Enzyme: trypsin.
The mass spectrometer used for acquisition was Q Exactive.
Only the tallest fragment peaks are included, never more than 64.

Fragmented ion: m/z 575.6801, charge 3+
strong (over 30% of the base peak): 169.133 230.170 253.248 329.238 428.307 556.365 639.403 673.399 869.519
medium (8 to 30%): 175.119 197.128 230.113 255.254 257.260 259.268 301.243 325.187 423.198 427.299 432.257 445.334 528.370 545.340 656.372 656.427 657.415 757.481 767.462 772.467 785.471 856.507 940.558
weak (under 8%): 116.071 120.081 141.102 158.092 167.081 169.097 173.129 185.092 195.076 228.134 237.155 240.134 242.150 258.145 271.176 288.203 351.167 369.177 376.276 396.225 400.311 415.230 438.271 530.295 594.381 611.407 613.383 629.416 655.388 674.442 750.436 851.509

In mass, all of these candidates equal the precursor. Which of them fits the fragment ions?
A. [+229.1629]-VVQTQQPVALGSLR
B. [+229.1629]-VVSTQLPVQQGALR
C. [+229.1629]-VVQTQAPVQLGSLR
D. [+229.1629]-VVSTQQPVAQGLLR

C, namely [+229.1629]-VVQTQAPVQLGSLR. The b and y ion matches total 10 for A, 4 for B, 14 for C and 5 for D.

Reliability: high, 99%
What each peak is: 428.307 -> b2 | 869.519 -> y8 | 556.365 -> b3 | 329.238 -> b1 | 639.403 -> b4-H2O | 673.399 -> y6 | 230.170 -> cleaved tag | 169.133 -> int. PV-CO | 657.415 -> b4 | 175.119 -> y1 | 545.340 -> y5 | 785.471 -> b5 | 325.187 -> int. PVQ | 432.257 -> y4 | 301.243 -> a1 | 772.467 -> y7 | 197.128 -> int. PV | 940.558 -> y9 | 767.462 -> b5-H2O | 528.370 -> a3 | 856.507 -> b6 | 656.372 -> y6-NH3 | 757.481 -> a5 | 230.113 -> int. QT | 629.416 -> a4 | 228.134 -> int. VQ | 271.176 -> y2-NH3 | 400.311 -> a2 | 158.092 -> y1-NH3 | 169.097 -> int. AP | 258.145 -> int. LGS | 415.230 -> y4-NH3 | 240.134 -> int. LGS-H2O | 851.509 -> y8-H2O | 141.102 -> int. AP-CO | 655.388 -> y6-H2O | 288.203 -> y2 | 242.150 -> int. QL | 438.271 -> int. PVQL | 396.225 -> int. QAPV